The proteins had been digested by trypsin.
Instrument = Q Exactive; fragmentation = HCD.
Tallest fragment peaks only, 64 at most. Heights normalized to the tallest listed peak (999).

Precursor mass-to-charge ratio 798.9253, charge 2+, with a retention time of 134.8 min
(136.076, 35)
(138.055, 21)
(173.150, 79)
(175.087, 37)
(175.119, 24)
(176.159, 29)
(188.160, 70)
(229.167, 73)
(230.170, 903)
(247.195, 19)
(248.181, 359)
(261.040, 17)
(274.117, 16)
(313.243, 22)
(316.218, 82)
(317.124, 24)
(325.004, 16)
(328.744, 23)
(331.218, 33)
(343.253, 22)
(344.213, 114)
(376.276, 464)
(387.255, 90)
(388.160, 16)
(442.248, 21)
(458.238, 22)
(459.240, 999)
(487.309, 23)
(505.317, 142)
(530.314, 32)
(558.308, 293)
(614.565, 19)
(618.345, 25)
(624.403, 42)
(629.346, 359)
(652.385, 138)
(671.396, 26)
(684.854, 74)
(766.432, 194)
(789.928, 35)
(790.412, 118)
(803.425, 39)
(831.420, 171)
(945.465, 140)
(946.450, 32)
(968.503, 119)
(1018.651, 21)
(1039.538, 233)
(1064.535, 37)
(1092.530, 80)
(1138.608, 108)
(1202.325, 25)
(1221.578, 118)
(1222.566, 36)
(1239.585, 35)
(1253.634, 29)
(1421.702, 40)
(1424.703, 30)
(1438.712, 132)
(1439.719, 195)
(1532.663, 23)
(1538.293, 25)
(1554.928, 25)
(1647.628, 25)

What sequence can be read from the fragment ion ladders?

Neutral precursor mass: 1595.836 Da, from m/z 798.9253 at charge 2+.

Here is the y series, read from the C-terminus and starting from water plus a proton (19.018):
y1 376.276: +357.258 = K(+229.16)
y2 505.317: +129.041 = E
y3 652.385: +147.068 = F
y4 766.432: +114.047 = N
y 968.503: +202.071 = a gap (could be A + M, or D + S, in either order)
y 1039.538: +71.035 = A
y 1138.608: +99.070 = V
y 1253.634: +115.026 = D
From the last y ion up to MH+: 343.21 = N with the terminal +229.16

b ladder, starting at 1.007 for a proton, read from the N-terminus:
b1 344.213: +343.206 = N with the terminal +229.16
b2 459.240: +115.027 = D
b3 558.308: +99.068 = V
b4 629.346: +71.038 = A
b 831.420: +202.074 = a gap (could be A + M, or D + S, in either order)
b 945.465: +114.045 = N
b 1092.530: +147.065 = F
b 1221.578: +129.048 = E
Subtract the last b ion from the whole peptide (MH+, less water): 357.25 = K(+229.16)

These steps get as far as (+229.16)-NDVA<gap 202.074>NFEK(+229.16), leaving the gaps open.

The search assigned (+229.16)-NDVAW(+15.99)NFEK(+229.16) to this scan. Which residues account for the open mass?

202.074: W(+15.99), 202.074 by calculation
Peptide mass: 1595.835 Da (calculated).

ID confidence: 90%
Interpreted peaks:
* 376.276 = y1
* 505.317 = y2
* 652.385 = y3
* 766.432 = y4
* 968.503 = y5
* 1039.538 = y6
* 1138.608 = y7
* 1253.634 = y8
* 344.213 = b1
* 459.240 = b2
* 558.308 = b3
* 629.346 = b4
* 831.420 = b5
* 945.465 = b6
* 1092.530 = b7
* 1221.578 = b8
* 487.309 = y2-H2O
* 316.218 = a1
* 530.314 = a3
* 803.425 = a5
* 1064.535 = a7
* 790.412 = prec-NH3++
* 274.117 = int AW(+15.99)
* 317.124 = int W(+15.99)N
* 388.160 = int AW(+15.99)N
* 230.170 = tag ion